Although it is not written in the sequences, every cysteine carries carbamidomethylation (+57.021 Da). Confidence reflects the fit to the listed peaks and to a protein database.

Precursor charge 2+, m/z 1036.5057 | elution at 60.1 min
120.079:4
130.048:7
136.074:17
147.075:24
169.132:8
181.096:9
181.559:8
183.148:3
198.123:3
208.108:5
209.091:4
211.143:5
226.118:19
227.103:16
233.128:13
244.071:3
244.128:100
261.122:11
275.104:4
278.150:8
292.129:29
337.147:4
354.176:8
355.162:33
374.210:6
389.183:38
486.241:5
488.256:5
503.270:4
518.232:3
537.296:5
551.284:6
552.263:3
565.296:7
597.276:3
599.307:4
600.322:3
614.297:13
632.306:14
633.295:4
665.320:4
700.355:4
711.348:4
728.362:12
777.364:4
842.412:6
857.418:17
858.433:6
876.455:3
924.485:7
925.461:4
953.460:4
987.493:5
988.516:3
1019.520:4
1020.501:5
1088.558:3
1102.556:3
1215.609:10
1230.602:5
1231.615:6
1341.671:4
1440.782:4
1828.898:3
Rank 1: YQPVPEQPLYPQPYQPQ 99%
Modified residues: none | Cleavages seen: 8 of 16 | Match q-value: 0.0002 | From protein: Statherin (STATH, P02808) | Organism: Homo sapiens | Precursor neutral mass: 2070.997 Da | Order not fixed by the main ion series: Y1-Q2, P5-Q7, P8-Y10, P11-Q12, P13-Q15
Identified fragments:
120.079:4 "unassigned"
130.048:7 "y1-NH3"
136.074:17 "imm. Y"
147.075:24 "y1"
169.132:8 "unassigned"
181.096:9 "unassigned"
181.559:8 "unassigned"
183.148:3 "internal PL-CO"
198.123:3 "unassigned"
208.108:5 "unassigned"
209.091:4 "unassigned"
211.143:5 "internal PL"
226.118:19 "y2-H2O"
227.103:16 "y2-NH3"
233.128:13 "internal YP-CO"
244.071:3 "unassigned"
244.128:100 "y2"
261.122:11 "internal YP"
275.104:4 "b2-NH3"
278.150:8 "unassigned"
292.129:29 "b2"
337.147:4 "unassigned"
354.176:8 "y3-H2O"
355.162:33 "y3-NH3"
374.210:6 "internal PLY"
389.183:38 "b3"
486.241:5 "unassigned"
488.256:5 "b4"
503.270:4 "unassigned"
518.232:3 "y4-NH3"
537.296:5 "unassigned"
551.284:6 "internal PVPEQ"
552.263:3 "unassigned"
565.296:7 "internal PEQPL"
597.276:3 "unassigned"
599.307:4 "unassigned"
600.322:3 "unassigned"
614.297:13 "internal PQPYQ"
632.306:14 "y5"
633.295:4 "unassigned"
665.320:4 "unassigned"
700.355:4 "unassigned"
711.348:4 "internal PQPYQP"
728.362:12 "internal PEQPLY"
777.364:4 "unassigned"
842.412:6 "b7"
857.418:17 "y7"
858.433:6 "unassigned"
876.455:3 "unassigned"
924.485:7 "unassigned"
925.461:4 "unassigned"
953.460:4 "unassigned"
987.493:5 "unassigned"
988.516:3 "unassigned"
1019.520:4 "unassigned"
1020.501:5 "unassigned"
1088.558:3 "unassigned"
1102.556:3 "unassigned"
1215.609:10 "b10"
1230.602:5 "unassigned"
1231.615:6 "unassigned"
1341.671:4 "unassigned"
1440.782:4 "unassigned"
1828.898:3 "b15"

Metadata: Source species: Homo sapiens. The sample: material: tear fluid; extract: endogenous peptides (10 kDa filtrate). No protease was added before measurement. Instrument used: Orbitrap Eclipse. Fragmentation used: HCD.